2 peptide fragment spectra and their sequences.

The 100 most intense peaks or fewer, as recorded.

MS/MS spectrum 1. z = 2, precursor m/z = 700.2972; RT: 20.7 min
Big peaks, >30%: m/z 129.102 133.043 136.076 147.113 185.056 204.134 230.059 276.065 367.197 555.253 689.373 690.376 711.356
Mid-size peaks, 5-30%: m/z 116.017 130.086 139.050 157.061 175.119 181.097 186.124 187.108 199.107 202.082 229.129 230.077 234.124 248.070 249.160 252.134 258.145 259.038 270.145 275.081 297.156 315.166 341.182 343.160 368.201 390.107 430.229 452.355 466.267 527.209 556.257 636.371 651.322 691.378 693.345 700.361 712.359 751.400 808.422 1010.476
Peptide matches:
- C[Carbamidomethyl]DNSDGN[Deamidated]GLVYGK, 0.98
Mods: carbamidomethylation on C1 and deamidation on N7 | Formula: C56H86N16O24S | Observed mass: 1398.580 Da | Stretches of unproven order: C1-D2, S4-D5, G8-L9
Explained peaks:
129.102  y1-H2O+
130.086  y1-NH3+
133.043  a1+
136.076  imm. Y
147.113  y1+
186.124  y2-H2O+
187.108  y2-NH3+
202.082  internal NS
204.134  y2+
230.077  internal DN
248.070  a2+
276.065  b2+
343.160  internal GN[Deamidated]GL
367.197  y3+
368.201  y3+ isotope
390.107  b3+
466.267  y4+
636.371  y6+
751.400  y7+
808.422  y8+
1010.476  y10+

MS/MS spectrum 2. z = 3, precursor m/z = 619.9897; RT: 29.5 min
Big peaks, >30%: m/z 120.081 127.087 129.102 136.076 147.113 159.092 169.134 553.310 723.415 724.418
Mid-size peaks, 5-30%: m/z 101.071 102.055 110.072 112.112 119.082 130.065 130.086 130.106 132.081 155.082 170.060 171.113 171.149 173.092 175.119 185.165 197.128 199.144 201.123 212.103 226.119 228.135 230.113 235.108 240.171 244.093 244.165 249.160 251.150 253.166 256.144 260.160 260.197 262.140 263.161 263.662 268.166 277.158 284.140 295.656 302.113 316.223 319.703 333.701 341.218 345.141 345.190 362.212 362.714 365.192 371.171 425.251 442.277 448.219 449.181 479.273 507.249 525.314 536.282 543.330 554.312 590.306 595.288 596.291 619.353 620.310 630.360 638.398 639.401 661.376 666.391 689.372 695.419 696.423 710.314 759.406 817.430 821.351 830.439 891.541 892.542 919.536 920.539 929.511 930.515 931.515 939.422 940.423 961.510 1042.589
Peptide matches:
- [Delta:H(2)C(2)]-LREQLGPVTQDFWDK, 0.85
- anything else, 0.15
Mods: an acetaldehyde adduct on the N-terminus | Observed mass: 1856.947 Da | Stretches of unproven order: L1-E3, P7-V8, T9-Q10
Explained peaks:
101.071  imm. Q
102.055  imm. E
112.112  a1+
120.081  imm. F
129.102  y1-H2O+
130.086  y1-NH3+
130.106  y1-H2O+ isotope
147.113  y1+
159.092  imm. W
262.140  y2+
268.166  internal LGP
277.158  b4++
333.701  b5++
345.141  internal TQD
362.212  b6++
362.714  b6++ isotope
425.251  b3+
448.219  y3+
449.181  internal DFW
525.314  a4+
536.282  b4-NH3+
553.310  b4+
554.312  b4+ isotope
595.288  y4+
596.291  y4+ isotope
638.398  a5+
639.401  a5+ isotope
666.391  b5+
695.419  a6+
696.423  a6+ isotope
710.314  y5+
723.415  b6+
724.418  b6+ isotope
821.351  y6-NH3+
891.541  a8+
892.542  a8+ isotope
919.536  b8+
920.539  b8+ isotope
939.422  y7+
940.423  y7+ isotope

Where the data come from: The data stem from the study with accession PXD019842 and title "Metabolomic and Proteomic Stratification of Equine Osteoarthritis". Material from Equus caballus was analysed. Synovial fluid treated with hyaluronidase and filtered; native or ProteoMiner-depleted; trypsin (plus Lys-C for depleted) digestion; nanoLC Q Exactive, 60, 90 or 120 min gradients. Protease for the digest: trypsin. Mass spectrometer used: Q Exactive.